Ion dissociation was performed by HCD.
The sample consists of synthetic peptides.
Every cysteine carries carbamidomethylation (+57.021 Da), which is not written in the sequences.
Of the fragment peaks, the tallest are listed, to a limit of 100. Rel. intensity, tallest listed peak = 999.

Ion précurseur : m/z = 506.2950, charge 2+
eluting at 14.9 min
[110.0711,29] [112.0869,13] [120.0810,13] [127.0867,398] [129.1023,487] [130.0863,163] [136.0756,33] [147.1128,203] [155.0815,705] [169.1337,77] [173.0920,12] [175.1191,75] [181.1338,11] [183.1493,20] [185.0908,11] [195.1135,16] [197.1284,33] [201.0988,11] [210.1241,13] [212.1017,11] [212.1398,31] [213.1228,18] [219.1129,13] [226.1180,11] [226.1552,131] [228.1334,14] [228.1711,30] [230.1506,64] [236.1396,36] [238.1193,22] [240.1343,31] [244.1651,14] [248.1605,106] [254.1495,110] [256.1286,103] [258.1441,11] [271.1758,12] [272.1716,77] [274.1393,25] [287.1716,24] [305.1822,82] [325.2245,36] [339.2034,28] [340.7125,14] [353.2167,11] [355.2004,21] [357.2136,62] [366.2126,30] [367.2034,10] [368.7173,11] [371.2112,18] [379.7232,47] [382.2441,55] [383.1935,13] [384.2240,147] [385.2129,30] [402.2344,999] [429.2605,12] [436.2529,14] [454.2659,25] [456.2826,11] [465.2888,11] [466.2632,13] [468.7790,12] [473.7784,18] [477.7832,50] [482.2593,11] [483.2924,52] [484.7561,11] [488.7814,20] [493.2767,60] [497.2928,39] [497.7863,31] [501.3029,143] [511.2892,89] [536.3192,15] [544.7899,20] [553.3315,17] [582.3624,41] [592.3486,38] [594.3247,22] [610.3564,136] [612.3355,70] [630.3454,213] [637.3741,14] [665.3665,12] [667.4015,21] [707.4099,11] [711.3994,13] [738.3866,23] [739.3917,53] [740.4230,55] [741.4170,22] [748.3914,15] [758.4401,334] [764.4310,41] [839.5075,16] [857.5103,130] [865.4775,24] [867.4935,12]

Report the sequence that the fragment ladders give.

The 2+ precursor at m/z 506.2950 corresponds to a neutral mass of 1010.575 Da.

From a start of water plus a proton (19.018), the y ions read from the C-terminal end:
y1 147.1128: +128.0950 = K
y2 248.1605: +101.0477 = T
y3 305.1822: +57.0217 = G
y4 402.2344: +97.0522 = P
y5 501.3029: +99.0685 = V
y6 630.3454: +129.0425 = E
y7 758.4401: +128.0947 = K
y8 857.5103: +99.0702 = V
Last y -> MH+ (whole peptide): 154.07 = perhaps G + P (order unknown)

b series, reading in from the N-terminus, initial value a proton (1.007):
b2 155.0815: +154.0742 = perhaps G + P (order unknown)
b3 254.1495: +99.0680 = V
b4 382.2441: +128.0946 = K
b5 511.2892: +129.0451 = E
b6 610.3564: +99.0672 = V
b7 707.4099: +97.0535 = P
b8 764.4310: +57.0211 = G
b9 865.4775: +101.0465 = T
The last b ion falls 128.09 short of MH+ minus water, which corresponds to K

Result: [gap 154.0742]VKEVPGTK, incomplete where a mass is shown.

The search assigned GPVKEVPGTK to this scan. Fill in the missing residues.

GP weighs 154.074, for the gap of 154.0742.
Total: 1010.576 Da calculated, 1010.575 Da from the precursor.

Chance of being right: 0.99
Marked peaks: a2 (127.0867), y1-18 (129.1023), y1-17 (130.0863), y1 (147.1128), b2 (155.0815), int. PV-28 (169.1337), int. PV (197.1284), a3 (226.1552), int. VK (228.1711), y2-18 (230.1506), b3-18 (236.1396), int. PGT-18 (238.1193), int. KE-18 (240.1343), y2 (248.1605), b3 (254.1495), int. PGT (256.1286), int. KE (258.1441), y3-18 (287.1716), y3 (305.1822), int. PVK (325.2245), int. VKE-18 (339.2034), int. VPGT (355.2004), int. VKE (357.2136), y7-17(2+) (371.2112), y7(2+) (379.7232), b4 (382.2441), int. EVPG (383.1935), y4-18 (384.2240), y4 (402.2344), y8(2+) (429.2605), int. PVKE (454.2659), int. VKEV (456.2826), y9-18(2+) (468.7790), y9(2+) (477.7832), y5-18 (483.2924), b5-18 (493.2767), p-18(2+) (497.2928), p-17(2+) (497.7863), y5 (501.3029), b5 (511.2892), int. PVKEV (553.3315), a6 (582.3624), b6-18 (592.3486), b6 (610.3564), y6-18 (612.3355), y6 (630.3454), b7 (707.4099), y7-18 (740.4230), y7-17 (741.4170), y7 (758.4401), b8 (764.4310), y8 (857.5103), b9 (865.4775)